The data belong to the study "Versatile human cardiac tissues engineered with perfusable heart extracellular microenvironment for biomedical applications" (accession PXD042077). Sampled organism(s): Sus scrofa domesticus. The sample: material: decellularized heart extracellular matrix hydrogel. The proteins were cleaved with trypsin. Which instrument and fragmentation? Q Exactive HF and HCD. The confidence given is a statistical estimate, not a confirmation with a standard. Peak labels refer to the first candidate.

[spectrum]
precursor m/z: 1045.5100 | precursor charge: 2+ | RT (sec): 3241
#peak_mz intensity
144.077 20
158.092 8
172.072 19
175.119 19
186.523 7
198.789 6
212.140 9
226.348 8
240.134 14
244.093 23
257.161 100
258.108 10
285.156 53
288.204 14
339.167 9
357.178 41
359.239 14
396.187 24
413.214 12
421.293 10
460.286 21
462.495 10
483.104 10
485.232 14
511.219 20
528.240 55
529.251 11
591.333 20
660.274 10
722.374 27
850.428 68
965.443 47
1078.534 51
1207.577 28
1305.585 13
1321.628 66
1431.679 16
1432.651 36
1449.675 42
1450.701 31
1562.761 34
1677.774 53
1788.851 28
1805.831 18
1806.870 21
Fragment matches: a1 at 144.077; y1-NH3 at 158.092; b1 at 172.072; y1 at 175.119; internal-QD at 244.093; a2 at 257.161; b2 at 285.156; y2 at 288.204; internal-LQD at 357.178; y3 at 359.239; b3-NH3 at 396.187; b3 at 413.214; y4 at 460.286; internal-QDLQ at 485.232; b4-NH3 at 511.219; b4 at 528.240; y5 at 591.333; y6 at 722.374; y7 at 850.428; y8 at 965.443; y9 at 1078.534; y10 at 1207.577; y11 at 1321.628; y12-H2O at 1431.679; y12-NH3 at 1432.651; y12 at 1449.675; y13 at 1562.761; y14 at 1677.774; y15-NH3 at 1788.851; y15 at 1805.831
Proposed sequence: (cam)-NLQDLQNEIDQMMTALR, probability 75%